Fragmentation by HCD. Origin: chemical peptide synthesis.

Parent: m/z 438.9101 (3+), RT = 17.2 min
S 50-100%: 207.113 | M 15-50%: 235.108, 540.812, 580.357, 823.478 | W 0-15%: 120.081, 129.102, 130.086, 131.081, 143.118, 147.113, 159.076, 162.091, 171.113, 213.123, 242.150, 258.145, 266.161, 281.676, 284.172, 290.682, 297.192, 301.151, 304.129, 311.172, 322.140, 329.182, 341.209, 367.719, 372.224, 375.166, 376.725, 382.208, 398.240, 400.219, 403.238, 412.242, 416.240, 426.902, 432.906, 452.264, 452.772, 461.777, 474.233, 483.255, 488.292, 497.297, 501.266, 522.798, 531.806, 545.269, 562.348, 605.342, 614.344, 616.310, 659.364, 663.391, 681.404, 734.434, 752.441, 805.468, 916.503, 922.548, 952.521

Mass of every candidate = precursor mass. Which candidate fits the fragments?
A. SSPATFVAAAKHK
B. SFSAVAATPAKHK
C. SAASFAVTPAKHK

Select B (SFSAVAATPAKHK).

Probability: 99%
Fragment assignments:
a_2	207.113
y_11^2	540.812
y_5	580.357
b_2	235.108
y_8	823.478
y_11-18^2	531.806
y_9^2	461.777
y_7	752.441
internal SAV	258.145
y_6	681.404
y_8^2	412.242
Imm-F	120.081
y_10^2	497.297
y_2	284.172
y_5^2	290.682
internal SA	159.076
internal SAVA	329.182
y_8-18^2	403.238
y_9-18^2	452.772
internal AV	171.113
internal PAK	297.192
y_1-18	129.102
y_1	147.113
y_2-18	266.161
b_4-18	375.166
b_3	322.140
prec-18^3	432.906
b_3-18	304.129
internal AV-28	143.118
internal SA-28	131.081
y_10-18^2	488.292
y_9	922.548
y_7-18	734.434
internal AVA	242.150
y_12^2	614.344
b_7-18	616.310
y_8-18	805.468
y_6^2	341.209
y_6-18	663.391
y_7-18^2	367.719
y_7^2	376.725
y_12-18^2	605.342
b_6-18	545.269
b_5-18	474.233
y_1-17	130.086
internal TPAK	398.240